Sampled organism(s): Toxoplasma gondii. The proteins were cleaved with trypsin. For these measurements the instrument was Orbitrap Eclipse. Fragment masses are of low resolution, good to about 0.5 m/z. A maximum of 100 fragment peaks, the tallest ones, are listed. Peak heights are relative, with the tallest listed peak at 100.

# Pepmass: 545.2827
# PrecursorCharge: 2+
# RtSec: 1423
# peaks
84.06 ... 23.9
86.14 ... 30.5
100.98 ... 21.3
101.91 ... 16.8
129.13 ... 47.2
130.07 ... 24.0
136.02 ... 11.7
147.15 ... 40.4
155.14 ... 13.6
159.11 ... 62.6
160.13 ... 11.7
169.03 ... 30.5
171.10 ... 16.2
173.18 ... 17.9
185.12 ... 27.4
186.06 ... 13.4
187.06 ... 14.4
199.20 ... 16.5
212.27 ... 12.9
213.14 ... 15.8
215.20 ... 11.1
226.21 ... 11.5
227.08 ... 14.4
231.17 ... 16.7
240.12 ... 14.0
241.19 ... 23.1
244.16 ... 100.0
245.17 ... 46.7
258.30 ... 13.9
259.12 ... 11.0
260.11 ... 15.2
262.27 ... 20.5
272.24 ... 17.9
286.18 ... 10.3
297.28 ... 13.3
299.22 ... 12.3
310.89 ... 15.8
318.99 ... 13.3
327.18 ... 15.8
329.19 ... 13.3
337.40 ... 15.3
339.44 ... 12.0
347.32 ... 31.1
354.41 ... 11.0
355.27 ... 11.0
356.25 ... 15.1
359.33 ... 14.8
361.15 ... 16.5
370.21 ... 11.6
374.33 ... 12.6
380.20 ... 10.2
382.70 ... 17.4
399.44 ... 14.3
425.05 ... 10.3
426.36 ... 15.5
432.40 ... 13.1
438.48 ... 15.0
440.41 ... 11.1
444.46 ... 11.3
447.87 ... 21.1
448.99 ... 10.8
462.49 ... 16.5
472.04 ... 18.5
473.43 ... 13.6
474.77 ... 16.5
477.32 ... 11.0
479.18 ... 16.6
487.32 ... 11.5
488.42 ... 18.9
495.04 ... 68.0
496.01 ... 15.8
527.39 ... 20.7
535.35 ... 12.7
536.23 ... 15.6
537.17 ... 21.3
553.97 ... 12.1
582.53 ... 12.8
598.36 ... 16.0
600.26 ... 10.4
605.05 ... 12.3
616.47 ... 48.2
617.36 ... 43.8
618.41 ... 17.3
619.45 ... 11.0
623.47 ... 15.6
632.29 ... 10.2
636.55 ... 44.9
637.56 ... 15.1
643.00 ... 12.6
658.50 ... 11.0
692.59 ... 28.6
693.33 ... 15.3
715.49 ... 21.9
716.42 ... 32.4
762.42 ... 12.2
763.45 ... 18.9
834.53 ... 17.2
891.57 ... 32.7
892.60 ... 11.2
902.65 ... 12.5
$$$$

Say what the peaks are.
* 129.13 = y1-18
* 147.15 = y1
* 171.10 = a2
* 199.20 = b2
* 299.22 = a4
* 327.18 = b4
* 347.32 = y3
* 380.20 = b5-18
* 477.32 = b6-18 or y4-17
* 495.04 = y10^2+
* 692.59 = y6
* 763.45 = y7
* 834.53 = y8
* 891.57 = y9
* 892.60 = y9 M+1

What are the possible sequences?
{"TPGAAPTFAEK": "confident"}